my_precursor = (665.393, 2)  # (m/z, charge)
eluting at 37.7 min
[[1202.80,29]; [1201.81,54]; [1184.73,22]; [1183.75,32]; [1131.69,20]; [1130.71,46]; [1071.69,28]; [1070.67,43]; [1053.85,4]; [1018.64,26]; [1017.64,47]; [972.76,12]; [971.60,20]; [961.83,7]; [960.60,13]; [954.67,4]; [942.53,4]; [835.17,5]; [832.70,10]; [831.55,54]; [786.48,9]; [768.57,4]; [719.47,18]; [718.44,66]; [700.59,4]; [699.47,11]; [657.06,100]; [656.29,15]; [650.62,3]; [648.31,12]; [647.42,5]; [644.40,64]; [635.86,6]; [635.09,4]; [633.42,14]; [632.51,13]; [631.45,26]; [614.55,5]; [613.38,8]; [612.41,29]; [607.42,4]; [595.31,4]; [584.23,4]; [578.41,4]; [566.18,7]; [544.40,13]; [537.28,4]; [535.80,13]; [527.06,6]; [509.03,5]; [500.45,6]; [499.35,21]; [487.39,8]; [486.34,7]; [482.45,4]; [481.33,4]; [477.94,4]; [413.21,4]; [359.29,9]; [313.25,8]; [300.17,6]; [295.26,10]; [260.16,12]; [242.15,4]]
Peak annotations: y7+ (718.44), y8+ (831.55), y12+ (1201.81), y10+ (1017.64), y11+ (1130.71), b11+ (1070.67), b12+ (1183.75), y12+ iso1 (1202.80), b6+ (612.41), b11+ iso1 (1071.69), y6+ (631.45), y10+ iso1 (1018.64), b5+ (499.35), y11+ iso1 (1131.69), b10+ (971.60), y7+ iso1 (719.47), precursor-H2O++ (656.29), y5+ (544.40), y9+ (960.60), y6+ iso1 (632.51), y2+ (260.16), b10+ iso1 (972.76), b7+ (699.47), y8+ iso1 (832.70), b3-H2O+ (295.26), b8+ (786.48), y3+ (359.29), b3+ (313.25), y4+ (487.39), b10++ (486.34), b5+ iso1 (500.45), b5-NH3+ (482.45), b5-H2O+ (481.33), b10-NH3+ (954.67), b6-NH3+ (595.31), y2-H2O+ (242.15), y9-H2O+ (942.53), b8-H2O+ (768.57)
Suggested sequence: KALGELSSGQVLK
Estimated confidence: very high, 99%
Elemental formula: C58H104N16O19
Calculated mass: 1328.7664 Da
Bonds covered: 12 of 12
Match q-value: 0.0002
Measured neutral mass: 1328.771 Da
Residues the ladder does not order: none

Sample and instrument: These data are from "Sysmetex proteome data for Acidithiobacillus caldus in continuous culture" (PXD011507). Sample organism: Acidithiobacillus caldus. The sample: strain: DSM 8584; genome: GCF_000175575.2; setting: axenic continuous culture, 38 °C; medium: Mackintosh basal salt medium with 5 mM potassium tetrathionate, pH 2.0. For digestion, trypsin was used. The mass spectrometer used was LTQ Orbitrap Elite, with CID as the fragmentation method. Fragment m/z values are accurate only to about 0.5.